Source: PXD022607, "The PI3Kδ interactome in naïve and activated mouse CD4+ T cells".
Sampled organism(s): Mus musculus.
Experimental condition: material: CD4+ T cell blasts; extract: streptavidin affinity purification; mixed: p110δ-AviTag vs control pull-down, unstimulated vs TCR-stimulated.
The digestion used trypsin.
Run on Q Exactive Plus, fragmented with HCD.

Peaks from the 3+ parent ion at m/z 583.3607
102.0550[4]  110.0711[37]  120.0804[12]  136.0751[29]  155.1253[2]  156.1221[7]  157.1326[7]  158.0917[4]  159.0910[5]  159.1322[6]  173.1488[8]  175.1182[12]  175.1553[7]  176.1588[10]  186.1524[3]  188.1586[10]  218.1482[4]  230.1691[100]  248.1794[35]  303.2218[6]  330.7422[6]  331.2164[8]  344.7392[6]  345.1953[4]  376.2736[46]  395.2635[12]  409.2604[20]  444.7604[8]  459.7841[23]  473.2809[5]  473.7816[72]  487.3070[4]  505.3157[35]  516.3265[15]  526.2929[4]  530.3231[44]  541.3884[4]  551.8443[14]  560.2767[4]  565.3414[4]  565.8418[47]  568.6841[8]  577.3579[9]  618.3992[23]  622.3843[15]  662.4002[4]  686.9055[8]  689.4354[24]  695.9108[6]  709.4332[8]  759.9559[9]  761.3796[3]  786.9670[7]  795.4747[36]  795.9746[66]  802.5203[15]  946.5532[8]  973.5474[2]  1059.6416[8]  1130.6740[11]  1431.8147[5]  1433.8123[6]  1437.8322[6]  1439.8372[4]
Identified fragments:
376.2736,y1 +K[TMT6plex]
505.3157,y2 +E
618.3992,y3 +L
689.4354,y4 +A
802.5203,y5 +L
709.4332,y8^2+ +K[TMT6plex]EE
331.2164,b1 +[TMT6plex]-T
344.7392,b2^2+ +K[TMT6plex]
409.2604,b3^2+ +E
946.5532,b4 +E
473.7816,b4^2+
1059.6416,b5 +L
530.3231,b5^2+
1130.6740,b6 +A
565.8418,b6^2+
622.3843,b7^2+ +L
686.9055,b8^2+ +E
487.3070,y2-H2O
303.2218,a1
577.3579,prec-H2O^3+
102.0550,Imm-E
230.1691,cleaved tag
Match: [TMT6plex]-TK[TMT6plex]EELALEK[TMT6plex] (0.99)
Monoisotopic mass: 1747.0700 Da; Mass error: -5.6 ppm; Matched intensity: 53%; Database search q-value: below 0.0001; From protein: Bromodomain-containing protein 2 (Brd2, Q7JJ13); Residues the ladder does not order: none